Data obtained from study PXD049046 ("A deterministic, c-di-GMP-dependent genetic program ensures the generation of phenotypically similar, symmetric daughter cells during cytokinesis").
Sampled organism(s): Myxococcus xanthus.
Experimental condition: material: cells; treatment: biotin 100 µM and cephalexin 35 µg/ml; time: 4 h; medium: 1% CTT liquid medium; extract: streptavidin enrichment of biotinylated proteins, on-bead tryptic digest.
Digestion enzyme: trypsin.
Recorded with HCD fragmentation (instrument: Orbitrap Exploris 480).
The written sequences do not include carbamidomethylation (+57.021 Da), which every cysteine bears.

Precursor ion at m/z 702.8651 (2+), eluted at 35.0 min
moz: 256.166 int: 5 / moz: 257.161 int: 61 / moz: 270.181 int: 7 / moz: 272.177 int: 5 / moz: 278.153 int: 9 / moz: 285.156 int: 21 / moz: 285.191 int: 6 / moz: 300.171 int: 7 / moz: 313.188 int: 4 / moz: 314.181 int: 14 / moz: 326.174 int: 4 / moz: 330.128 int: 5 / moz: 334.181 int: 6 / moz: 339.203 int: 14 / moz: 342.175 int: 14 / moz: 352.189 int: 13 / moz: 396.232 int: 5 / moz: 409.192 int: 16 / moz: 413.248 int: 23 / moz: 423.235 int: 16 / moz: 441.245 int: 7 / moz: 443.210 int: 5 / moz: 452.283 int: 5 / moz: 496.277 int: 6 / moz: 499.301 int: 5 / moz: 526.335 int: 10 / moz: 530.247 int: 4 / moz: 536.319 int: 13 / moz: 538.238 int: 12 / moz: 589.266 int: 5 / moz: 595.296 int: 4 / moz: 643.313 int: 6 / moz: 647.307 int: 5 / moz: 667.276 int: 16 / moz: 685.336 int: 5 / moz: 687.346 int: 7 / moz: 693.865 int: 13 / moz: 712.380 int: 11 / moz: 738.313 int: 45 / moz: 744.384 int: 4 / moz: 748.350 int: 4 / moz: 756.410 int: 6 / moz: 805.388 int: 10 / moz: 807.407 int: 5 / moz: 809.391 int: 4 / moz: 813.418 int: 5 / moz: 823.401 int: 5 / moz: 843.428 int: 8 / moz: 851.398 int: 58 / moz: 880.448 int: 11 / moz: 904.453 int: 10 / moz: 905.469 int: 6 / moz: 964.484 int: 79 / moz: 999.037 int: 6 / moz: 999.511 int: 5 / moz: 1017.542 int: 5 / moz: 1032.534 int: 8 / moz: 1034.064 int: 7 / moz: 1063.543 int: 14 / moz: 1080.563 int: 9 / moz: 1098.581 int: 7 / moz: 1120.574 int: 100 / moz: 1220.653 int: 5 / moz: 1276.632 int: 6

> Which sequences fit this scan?
GAGVGVLLAEEMMK 0.99

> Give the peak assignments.
256.166 VGV internal
257.161 a4
270.181 GVL internal
278.153 y2
285.156 b4
313.188 GVGV internal
314.181 a5
330.128 AEE internal
342.175 b5
409.192 y3
413.248 a6
423.235 b6-H2O
441.245 b6
443.210 LAEE internal
536.319 b7-H2O
538.238 y4
667.276 y5
693.865 precursor-H2O^2+
738.313 y6
851.398 y7
964.484 y8
1063.543 y9
1120.574 y10

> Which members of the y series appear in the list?
y2, y3, y4, y5, y6, y7, y8, y9 and y10.

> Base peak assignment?
m/z 1120.574 is due to y10, that is, the last 10 residues (GVLLAEEMMK), charge 1+.